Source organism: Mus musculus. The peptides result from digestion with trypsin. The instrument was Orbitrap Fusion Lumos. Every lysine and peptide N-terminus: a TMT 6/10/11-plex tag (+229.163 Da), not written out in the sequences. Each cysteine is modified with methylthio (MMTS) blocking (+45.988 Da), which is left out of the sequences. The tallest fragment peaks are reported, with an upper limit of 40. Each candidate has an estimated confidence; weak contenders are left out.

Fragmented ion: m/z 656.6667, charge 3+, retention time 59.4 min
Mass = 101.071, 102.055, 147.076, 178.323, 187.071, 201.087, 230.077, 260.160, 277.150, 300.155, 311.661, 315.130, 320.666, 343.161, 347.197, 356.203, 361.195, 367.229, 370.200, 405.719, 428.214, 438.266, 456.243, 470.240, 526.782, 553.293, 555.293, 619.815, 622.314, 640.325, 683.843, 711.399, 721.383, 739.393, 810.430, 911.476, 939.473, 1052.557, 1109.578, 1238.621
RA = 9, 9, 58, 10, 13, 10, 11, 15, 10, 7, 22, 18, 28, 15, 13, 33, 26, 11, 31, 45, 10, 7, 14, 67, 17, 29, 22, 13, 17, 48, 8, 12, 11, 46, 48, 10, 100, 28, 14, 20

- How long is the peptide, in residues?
  The peptide is 16 residues long.

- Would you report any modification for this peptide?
  No modifications to list.

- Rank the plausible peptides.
  HADSVAELGEQIDNLQ [very high, 99%]

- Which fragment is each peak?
  imm(Q) at 101.07; imm(E) at 102.06; y1 at 147.08; AD internal at 187.07; AE internal at 201.09; DN internal at 230.08; y2 at 260.16; b3^2 at 277.15; VAE internal at 300.16; b4-H2O^2 at 311.66; GEQ internal at 315.13; b4^2 at 320.67; IDN internal at 343.16; b5-H2O^2 at 361.20; b1 at 367.23; b5^2 at 370.20; b6^2 at 405.72; LGEQ internal at 428.21; b2 at 438.27; IDNL internal at 456.24; b7^2 at 470.24; b8^2 at 526.78; b3 at 553.29; b9^2 at 555.29; b10^2 at 619.82; b4-H2O at 622.31; b4 at 640.33; b11^2 at 683.84; a5 at 711.40; b5-H2O at 721.38; b5 at 739.39; b6 at 810.43; a7 at 911.48; b7 at 939.47; b8 at 1052.56; b9 at 1109.58; b10 at 1238.62

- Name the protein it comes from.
  Myosin-2 (Myh2, G3UW82), residues 1203 to 1218 (not unique: other genes encoding it, 5).

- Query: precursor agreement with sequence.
  theoretical_mz=656.6672; error=-0.8 ppm.

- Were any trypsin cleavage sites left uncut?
  There are none.

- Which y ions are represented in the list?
  y1 and y2.